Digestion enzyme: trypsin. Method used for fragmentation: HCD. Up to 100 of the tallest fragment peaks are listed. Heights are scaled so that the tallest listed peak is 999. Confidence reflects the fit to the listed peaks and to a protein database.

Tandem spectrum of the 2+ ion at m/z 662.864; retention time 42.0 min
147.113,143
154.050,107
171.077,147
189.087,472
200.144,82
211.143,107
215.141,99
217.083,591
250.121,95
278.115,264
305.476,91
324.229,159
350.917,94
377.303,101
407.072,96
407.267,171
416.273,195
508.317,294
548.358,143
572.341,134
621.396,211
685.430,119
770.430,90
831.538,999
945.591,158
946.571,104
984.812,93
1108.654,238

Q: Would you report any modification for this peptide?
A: Nope.

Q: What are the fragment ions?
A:
y1 147.113
a2 189.087
int. PL 211.143
int. LT 215.141
b2 217.083
int. YN-CO 250.121
int. YN 278.115
int. PLL 324.229
y3 407.267
y7^2 416.273
y4 508.317
y5 621.396
int. PLLTFL 685.430
y7 831.538
y8 945.591
y9 1108.654

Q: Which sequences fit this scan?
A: SEYNPLLTFLK
Est. probability: 99%

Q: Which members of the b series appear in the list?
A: b2.